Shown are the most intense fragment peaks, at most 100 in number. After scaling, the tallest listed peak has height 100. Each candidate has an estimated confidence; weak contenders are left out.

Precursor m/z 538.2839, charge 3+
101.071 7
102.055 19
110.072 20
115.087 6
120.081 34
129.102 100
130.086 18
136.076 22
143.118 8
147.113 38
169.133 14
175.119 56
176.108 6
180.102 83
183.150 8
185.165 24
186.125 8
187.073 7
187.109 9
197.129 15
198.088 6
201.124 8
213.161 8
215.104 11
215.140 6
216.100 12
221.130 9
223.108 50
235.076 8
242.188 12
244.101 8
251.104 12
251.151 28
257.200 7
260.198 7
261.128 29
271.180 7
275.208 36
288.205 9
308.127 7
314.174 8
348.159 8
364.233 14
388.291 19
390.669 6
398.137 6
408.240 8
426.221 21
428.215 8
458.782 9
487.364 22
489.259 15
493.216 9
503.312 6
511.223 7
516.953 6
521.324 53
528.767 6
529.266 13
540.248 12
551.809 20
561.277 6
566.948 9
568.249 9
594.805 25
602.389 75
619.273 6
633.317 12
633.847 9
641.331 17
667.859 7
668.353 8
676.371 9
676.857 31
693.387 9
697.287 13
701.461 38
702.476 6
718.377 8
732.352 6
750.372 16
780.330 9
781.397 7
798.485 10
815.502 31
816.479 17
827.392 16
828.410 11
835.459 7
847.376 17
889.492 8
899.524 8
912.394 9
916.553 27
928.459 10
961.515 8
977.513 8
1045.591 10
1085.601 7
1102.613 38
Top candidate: LM(ox)SYGETNVDVIKK [toss-up, 50%]; LM(ox)SYGETNVDVLKK [toss-up, 50%]
Matched peaks for the first candidate: {"129.102": "y1-H2O", "602.389": "y5", "147.113": "y1", "701.461": "y6", "1102.613": "y10", "275.208": "y2", "815.502": "y7", "676.857": "y12^2+", "261.128": "b2", "916.553": "y8", "487.364": "y4", "136.076": "imm. Y", "551.809": "y10^2+", "388.291": "y3", "102.055": "imm. E", "130.086": "y1-NH3", "750.372": "y13^2+", "197.129": "b2-CH4SO", "697.287": "b6", "540.248": "a5", "1045.591": "y9", "493.216": "b4-H2O", "568.249": "b5", "458.782": "y8^2+", "780.330": "b7-H2O", "718.377": "y13-CH4SO^2+", "899.524": "y8-NH3", "314.174": "int. VDV", "428.215": "int. NVDV", "348.159": "b3", "308.127": "int. SYG", "257.200": "y2-H2O", "511.223": "b4", "667.859": "y12-H2O^2+", "398.137": "int. M(ox)SY"}

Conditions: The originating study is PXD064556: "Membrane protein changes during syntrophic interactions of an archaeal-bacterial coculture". Species in the dataset: Nitratidesulfovibrio vulgaris str. Hildenborough and Methanococcus maripaludis S2. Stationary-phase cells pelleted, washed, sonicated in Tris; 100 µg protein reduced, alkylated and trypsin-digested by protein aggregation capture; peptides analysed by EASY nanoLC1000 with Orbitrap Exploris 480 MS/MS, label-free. Sample conditions: treatment: monoculture; material: whole cells; medium: CCMA medium, anaerobic, 37 °C; time: stationary phase. The proteins had been digested by trypsin. Note that the data were acquired on Orbitrap Exploris 480 with HCD fragmentation.